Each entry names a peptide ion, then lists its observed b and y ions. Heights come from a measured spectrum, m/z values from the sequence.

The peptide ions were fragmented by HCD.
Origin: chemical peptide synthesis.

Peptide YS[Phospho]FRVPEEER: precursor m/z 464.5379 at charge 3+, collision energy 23
531.272, 100 "y8²⁺"; 614.772, 93 "y9²⁺"; 330.153, 61 "y5²⁺"; 659.299, 43 "y5"; 433.204, 23 "y3";
304.162, 22 "y2"; 367.157, 20 "b5²⁺"; 562.247, 19 "y4"; 331.069, 14 "b2"; 457.738, 14 "y7²⁺";
317.623, 13 "b4²⁺"; 733.307, 12 "b5"; 634.238, 10 "b4"; 480.205, 7 "b7²⁺"; 758.368, 6 "y6";
175.119, 5 "y1"; 544.726, 4 "b8²⁺"; 379.688, 2 "y6²⁺"

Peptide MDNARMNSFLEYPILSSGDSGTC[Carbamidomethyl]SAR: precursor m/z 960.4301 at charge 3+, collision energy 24
1084.432, 100 "y11"; 704.330, 80 "y14²⁺"; 1407.653, 71 "y14"; 1472.630, 71 "b12"; 997.400, 63 "y10";
910.368, 60 "y9"; 785.862, 51 "y15²⁺"; 1309.566, 46 "b11"; 655.287, 43 "b11²⁺"; 1197.516, 37 "y12";
736.818, 34 "b12²⁺"; 785.345, 31 "b13²⁺"; 738.320, 29 "y7"; 841.887, 26 "b14²⁺"; 1180.524, 20 "b10";
651.288, 17 "y6"; 853.347, 17 "y8"; 898.429, 14 "b15²⁺"; 493.219, 9 "y4"; 590.766, 9 "b10²⁺";
594.266, 9 "y5"; 599.262, 9 "y12²⁺"; 175.119, 6 "y1"; 333.188, 6 "y3"; 499.204, 6 "y10²⁺";
542.720, 6 "y11²⁺"; 920.371, 6 "b8"; 719.296, 3 "b6"; 1570.717, 3 "y15"

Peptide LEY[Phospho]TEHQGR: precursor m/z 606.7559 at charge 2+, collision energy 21
485.693, 100 "y7²⁺"; 550.214, 55 "y8²⁺"; 970.378, 40 "y7"; 727.348, 27 "y6"; 497.258, 25 "y4";
243.134, 24 "b2"; 232.140, 22 "y2"; 360.199, 22 "y3"; 853.313, 22 "b6"; 626.300, 19 "y5";
981.371, 19 "b7"; 716.254, 8 "b5"; 1038.393, 6 "b8"

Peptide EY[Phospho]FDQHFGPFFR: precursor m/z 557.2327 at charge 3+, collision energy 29
623.330, 100 "y5"; 770.398, 73 "y6"; 649.309, 34 "y10²⁺"; 566.309, 31 "y4"; 454.232, 30 "y7²⁺";
575.775, 30 "y9²⁺"; 175.119, 14 "y1"; 283.658, 13 "y4²⁺"; 770.824, 13 "y11²⁺"; 373.080, 11 "b2";
907.457, 9 "y7"; 322.187, 7 "y2"; 469.256, 7 "y3"; 518.262, 6 "y8²⁺"; 635.175, 4 "b4";
450.650, 3 "b6²⁺"

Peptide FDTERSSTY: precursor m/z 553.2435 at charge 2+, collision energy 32
843.384, 100 "y7"; 182.081, 74 "y1"; 958.411, 62 "y8"; 263.103, 34 "b2"; 924.406, 25 "b8";
742.337, 18 "y6"; 823.358, 17 "b7"; 613.294, 13 "y5"; 283.129, 12 "y2"; 649.294, 6 "b5"

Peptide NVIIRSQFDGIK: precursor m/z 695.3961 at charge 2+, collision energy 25
317.218, 100 "y3"; 1073.574, 70 "b9"; 147.113, 47 "y1"; 1243.679, 38 "b11"; 214.119, 28 "b2";
1130.595, 26 "b10"; 588.840, 24 "y10²⁺"; 327.203, 15 "b3"; 1176.674, 12 "y10"; 565.801, 10 "b10²⁺";
1063.589, 10 "y9"; 432.245, 8 "y4"; 260.197, 7 "y2"; 579.314, 7 "y5"; 596.388, 7 "b5";
794.404, 7 "y7"; 811.478, 7 "b7"; 958.547, 6 "b8"; 638.375, 5 "y11²⁺"; 950.505, 5 "y8";
532.298, 4 "y9²⁺"; 622.343, 3 "b11²⁺"; 440.287, 2 "b4"; 683.420, 2 "b6"; 707.372, 2 "y6"

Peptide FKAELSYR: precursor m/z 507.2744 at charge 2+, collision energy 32
738.378, 100 "y6"; 667.341, 20 "y5"; 433.740, 17 "y7²⁺"; 538.298, 15 "y4"; 276.171, 9 "b2";
425.214, 9 "y3"; 175.119, 5 "y1"; 866.473, 5 "y7"; 347.208, 4 "b3"

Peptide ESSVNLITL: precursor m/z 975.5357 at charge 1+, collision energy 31
630.309, 100 "b6"; 517.225, 43 "b5"; 743.393, 22 "b7"; 304.114, 19 "b3"; 233.150, 15 "y2";
403.182, 15 "b4"

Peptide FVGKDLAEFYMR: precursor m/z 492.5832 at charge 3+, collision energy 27
615.303, 100 "y10²⁺"; 616.291, 71 "y4"; 469.223, 45 "y3"; 745.334, 40 "y5"; 664.837, 33 "y11²⁺";
816.371, 26 "y6"; 1044.482, 24 "y8"; 247.144, 19 "b2"; 306.159, 18 "y2"; 731.409, 13 "b7";
860.451, 13 "b8"; 929.455, 12 "y7"; 175.119, 10 "y1"; 308.649, 9 "y4²⁺"; 660.372, 7 "b6";
586.792, 6 "y9²⁺"; 235.115, 3 "y3²⁺"; 1007.520, 3 "b9"; 366.208, 2 "b7²⁺"; 547.287, 2 "b5";
330.689, 1 "b6²⁺"; 430.729, 1 "b8²⁺"

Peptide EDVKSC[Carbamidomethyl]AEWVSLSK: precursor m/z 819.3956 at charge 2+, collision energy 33
1166.551, 100 "y10"; 434.261, 97 "y4"; 234.145, 87 "y2"; 245.077, 71 "b2"; 647.827, 50 "y11²⁺";
697.361, 38 "y12²⁺"; 147.113, 35 "y1"; 1079.519, 33 "y9"; 533.329, 29 "y5"; 347.229, 28 "y3";
719.409, 25 "y6"; 1294.646, 20 "y11"; 848.451, 17 "y7"; 344.145, 16 "b3"; 559.272, 14 "b5";
919.383, 12 "b8"; 919.488, 12 "y8"; 1105.462, 10 "b9"; 553.235, 7 "b9²⁺"; 646.285, 7 "b11²⁺";
472.240, 6 "b4"; 754.874, 6 "y13²⁺"; 790.340, 6 "b7"; 1204.530, 6 "b10"; 1291.562, 5 "b11";
460.195, 2 "b8²⁺"; 602.769, 2 "b10²⁺"; 719.303, 2 "b6"; 1404.646, 2 "b12"